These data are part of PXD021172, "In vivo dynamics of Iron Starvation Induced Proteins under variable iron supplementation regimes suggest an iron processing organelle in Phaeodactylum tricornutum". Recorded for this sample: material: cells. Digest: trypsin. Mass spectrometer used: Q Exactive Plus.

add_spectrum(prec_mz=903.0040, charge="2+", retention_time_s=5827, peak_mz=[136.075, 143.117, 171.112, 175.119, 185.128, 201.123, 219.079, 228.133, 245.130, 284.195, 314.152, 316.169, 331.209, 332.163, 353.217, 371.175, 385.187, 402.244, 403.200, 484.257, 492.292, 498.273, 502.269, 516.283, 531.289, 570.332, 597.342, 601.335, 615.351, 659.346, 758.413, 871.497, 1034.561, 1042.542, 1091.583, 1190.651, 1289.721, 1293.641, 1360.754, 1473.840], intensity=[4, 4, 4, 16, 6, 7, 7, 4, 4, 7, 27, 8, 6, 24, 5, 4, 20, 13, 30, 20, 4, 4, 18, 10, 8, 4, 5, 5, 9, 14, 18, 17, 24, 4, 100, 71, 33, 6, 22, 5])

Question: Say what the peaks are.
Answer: y10 at 1091.583 | y11 at 1190.651 | y12 at 1289.721 | int(SMLA) at 403.200 | b3-H2O at 314.152 | y9 at 1034.561 | b3 at 332.163 | y13 at 1360.754 | y7 at 758.413 | y8 at 871.497 | y1 at 175.119 | y6 at 659.346 | y4 at 402.244 | b5 at 516.283 | b6 at 615.351 | y5 at 531.289 | int(MLA) at 316.169 | b2 at 201.123 | int(LAV) at 284.195 | int(SM) at 219.079 | y3 at 331.209 | int(LA) at 185.128 | y14 at 1473.840 | b6-H2O at 597.342 | int(ML) at 245.130 | b5-H2O at 498.273 | int(AV-CO) at 143.117 | int(AV) at 171.112 | Y immonium at 136.075 | int(VQ) at 228.133

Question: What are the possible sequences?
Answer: ISMLAVVGYLVQEAGVR, very strong, 99%